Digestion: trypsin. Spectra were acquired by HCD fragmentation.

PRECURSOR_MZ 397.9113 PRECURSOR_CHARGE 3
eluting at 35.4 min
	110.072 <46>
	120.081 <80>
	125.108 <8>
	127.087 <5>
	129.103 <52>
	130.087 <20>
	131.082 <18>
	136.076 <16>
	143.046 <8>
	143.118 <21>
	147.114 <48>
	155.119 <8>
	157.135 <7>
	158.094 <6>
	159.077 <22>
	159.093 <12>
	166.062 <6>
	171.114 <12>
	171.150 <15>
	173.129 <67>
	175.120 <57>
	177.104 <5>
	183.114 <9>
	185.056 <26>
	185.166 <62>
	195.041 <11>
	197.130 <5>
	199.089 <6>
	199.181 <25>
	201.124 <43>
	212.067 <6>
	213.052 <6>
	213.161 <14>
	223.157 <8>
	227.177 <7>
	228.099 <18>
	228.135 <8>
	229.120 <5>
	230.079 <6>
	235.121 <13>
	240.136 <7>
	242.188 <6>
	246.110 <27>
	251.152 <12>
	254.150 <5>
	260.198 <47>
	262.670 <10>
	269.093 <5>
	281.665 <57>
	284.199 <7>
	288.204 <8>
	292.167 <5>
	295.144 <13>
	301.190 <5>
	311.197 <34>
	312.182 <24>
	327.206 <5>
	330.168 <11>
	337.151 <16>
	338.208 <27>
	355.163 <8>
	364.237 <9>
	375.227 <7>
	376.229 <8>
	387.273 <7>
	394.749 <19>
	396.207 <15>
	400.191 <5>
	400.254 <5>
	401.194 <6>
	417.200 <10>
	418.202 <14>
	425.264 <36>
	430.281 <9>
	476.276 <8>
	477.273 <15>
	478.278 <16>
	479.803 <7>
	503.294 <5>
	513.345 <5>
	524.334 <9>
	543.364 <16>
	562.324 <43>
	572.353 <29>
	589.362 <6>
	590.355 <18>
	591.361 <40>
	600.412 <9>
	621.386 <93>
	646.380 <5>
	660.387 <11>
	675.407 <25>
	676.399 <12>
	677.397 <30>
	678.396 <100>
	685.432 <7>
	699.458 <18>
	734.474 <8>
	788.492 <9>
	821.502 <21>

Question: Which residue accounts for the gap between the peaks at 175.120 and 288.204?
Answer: The residue matching the gap of 113.084 is leucine or isoleucine (L/I), residue mass 113.084.

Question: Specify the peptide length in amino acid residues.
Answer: It contains 11 residues.

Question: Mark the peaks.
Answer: 110.072 -> H immonium, 158.094 -> y1-NH3, 175.120 -> y1, 185.166 -> a2, 213.161 -> b2, 228.099 -> internal-SAS-H2O, 246.110 -> internal-SAS, 262.670 -> y4^2, 288.204 -> y2, 311.197 -> y5^2, 387.273 -> y3, 524.334 -> y4, 621.386 -> y5, 734.474 -> y6, 821.502 -> y7

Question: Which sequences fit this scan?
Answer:
* VLSASLPHVLR - 0.99

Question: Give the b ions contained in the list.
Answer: b2.

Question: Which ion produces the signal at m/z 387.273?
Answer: The ion y3 gives the peak at m/z 387.273; it corresponds to the last 3 residues (VLR), charge 1+.